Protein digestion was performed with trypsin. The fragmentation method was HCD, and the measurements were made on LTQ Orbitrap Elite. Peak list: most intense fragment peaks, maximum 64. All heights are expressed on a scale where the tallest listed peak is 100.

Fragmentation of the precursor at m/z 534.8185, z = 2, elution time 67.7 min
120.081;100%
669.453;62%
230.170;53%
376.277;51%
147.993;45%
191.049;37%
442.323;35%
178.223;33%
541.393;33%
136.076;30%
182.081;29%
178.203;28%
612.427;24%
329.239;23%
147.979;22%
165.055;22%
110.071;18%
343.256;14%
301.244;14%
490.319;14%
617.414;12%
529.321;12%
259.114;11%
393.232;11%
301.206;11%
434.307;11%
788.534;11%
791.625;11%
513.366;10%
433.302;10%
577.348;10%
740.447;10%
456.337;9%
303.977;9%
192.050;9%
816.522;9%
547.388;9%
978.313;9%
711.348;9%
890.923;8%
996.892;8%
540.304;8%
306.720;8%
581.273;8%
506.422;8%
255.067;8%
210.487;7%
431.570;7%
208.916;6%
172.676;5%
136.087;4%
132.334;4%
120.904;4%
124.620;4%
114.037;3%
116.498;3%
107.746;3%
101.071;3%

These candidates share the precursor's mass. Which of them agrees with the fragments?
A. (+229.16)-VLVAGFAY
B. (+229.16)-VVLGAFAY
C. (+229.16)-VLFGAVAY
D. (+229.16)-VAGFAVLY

Answer: A

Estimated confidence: very strong, 99%
Explained peaks:
120.08	imm. F
136.08	imm. Y
182.08	y1
230.17	cleaved tag
301.24	a1
329.24	b1
442.32	b2
541.39	b3
612.43	b4
669.45	b5
816.52	b6